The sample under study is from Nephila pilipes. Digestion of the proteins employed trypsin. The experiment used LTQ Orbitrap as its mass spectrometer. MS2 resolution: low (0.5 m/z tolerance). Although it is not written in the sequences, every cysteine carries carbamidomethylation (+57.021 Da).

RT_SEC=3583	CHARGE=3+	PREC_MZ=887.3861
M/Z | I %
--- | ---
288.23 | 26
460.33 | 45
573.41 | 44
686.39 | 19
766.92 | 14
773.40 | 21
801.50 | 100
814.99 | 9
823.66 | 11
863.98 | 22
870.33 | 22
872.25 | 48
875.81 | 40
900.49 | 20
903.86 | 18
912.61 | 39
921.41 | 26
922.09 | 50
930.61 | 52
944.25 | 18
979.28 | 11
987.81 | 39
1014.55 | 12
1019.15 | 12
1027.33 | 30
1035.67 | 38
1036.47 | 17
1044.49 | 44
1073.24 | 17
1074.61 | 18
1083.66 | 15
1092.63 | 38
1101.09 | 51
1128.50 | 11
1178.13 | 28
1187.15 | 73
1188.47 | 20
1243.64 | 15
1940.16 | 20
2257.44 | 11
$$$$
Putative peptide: GRDNQSDN[+0.9840]GQDDNDNNVDILGDLR
Reliability: 0.85
Lower-ranked matches: GRDNQSDNGQ[+0.9840]DDNDNNVDILGDLR, probability 0.15
Localization is not certain.
Molecular formula: C102H162N36O48
Calculated monoisotopic mass: 2659.1342 Da
Precursor error: +0.8 ppm
Intensity explained: 70%
Cleavages seen: 11 of 23
From protein: Uncharacterized protein (NPIL_72661, A0A8X6MMH5)
Observed mass: 2659.136 Da
Residues whose order the peaks leave open: G1-D7, N8-D11, D12-N13, G21-D22, L23-R24
Fragment assignments (best match):
mz,ion
288.23,y2 +LR
460.33,y4 +GD
573.41,y5 +L
686.39,y6 +I
801.50,y7 +D
900.49,y8 +V
1014.55,y9 +N
1128.50,y10 +N
1243.64,y11 +D
944.25,y17^2
773.40,b7
1188.47,b11
766.92,b14^2 +DND
823.66,b15^2 +N
930.61,b17^2 +NV
987.81,b18^2 +D
1044.49,b19^2 +I
1101.09,b20^2 +L
1187.15,b22^2 +GD
870.33,b8-18
814.99,b15-18^2
921.41,b17-18^2
1035.67,b19-18^2
1178.13,b22-18^2
872.25,b16-18^2 or b16-17^2
979.28,b18-18^2 or b18-17^2